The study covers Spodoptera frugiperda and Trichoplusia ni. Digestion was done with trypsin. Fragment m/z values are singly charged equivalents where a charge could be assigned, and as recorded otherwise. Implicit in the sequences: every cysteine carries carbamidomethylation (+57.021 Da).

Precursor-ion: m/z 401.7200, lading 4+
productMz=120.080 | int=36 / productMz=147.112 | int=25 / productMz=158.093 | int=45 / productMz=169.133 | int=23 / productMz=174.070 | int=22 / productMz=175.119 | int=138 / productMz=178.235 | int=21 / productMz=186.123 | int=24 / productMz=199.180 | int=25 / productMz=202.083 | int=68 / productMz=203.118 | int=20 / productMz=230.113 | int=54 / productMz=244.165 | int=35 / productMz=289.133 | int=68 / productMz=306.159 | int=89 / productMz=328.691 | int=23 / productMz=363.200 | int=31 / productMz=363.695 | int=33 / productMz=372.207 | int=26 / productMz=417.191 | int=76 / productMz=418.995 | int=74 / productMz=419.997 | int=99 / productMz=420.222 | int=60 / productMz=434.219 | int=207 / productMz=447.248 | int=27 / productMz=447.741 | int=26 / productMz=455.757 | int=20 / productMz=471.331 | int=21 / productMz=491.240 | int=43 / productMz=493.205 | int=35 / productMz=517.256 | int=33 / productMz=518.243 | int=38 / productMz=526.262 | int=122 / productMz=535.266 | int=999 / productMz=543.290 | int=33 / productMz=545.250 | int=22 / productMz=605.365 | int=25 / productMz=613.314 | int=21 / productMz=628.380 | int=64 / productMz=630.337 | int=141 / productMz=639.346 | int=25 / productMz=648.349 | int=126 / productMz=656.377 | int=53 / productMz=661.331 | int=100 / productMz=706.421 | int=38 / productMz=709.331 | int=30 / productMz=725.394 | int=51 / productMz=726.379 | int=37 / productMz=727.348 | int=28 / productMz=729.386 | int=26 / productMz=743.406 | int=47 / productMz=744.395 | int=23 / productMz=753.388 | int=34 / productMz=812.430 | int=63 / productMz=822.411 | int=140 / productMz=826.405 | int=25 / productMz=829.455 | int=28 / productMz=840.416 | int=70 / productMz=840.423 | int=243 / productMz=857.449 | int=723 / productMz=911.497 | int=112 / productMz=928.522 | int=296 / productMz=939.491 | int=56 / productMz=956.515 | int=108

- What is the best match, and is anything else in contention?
  1) KREELSNVLTQMR (confidence 99%)

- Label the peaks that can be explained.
  158.09 y_1-17; 175.12 y_1; 202.08 int SN; 230.11 int TQ; 289.13 y_2-17; 306.16 y_2; 328.69 b_5(2+); 363.20 b_6-18(2+); 363.70 b_6-17(2+); 372.21 b_6(2+); 417.19 y_3-17; 420.22 b_7-18(2+); 434.22 y_3; 517.26 y_4-18; 518.24 y_4-17; 526.26 b_4-17; 535.27 y_4; 543.29 b_4; 628.38 a_5; 630.34 y_5-18; 639.35 b_5-17; 648.35 y_5; 656.38 b_5; 725.39 b_6-18; 726.38 b_6-17; 729.39 y_12-18(2+); 743.41 b_6; 829.46 a_7; 840.42 b_7-17; 857.45 b_7; 928.52 a_8; 939.49 b_8-17; 956.52 b_8

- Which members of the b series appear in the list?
  b4, b5, b6, b7 and b8.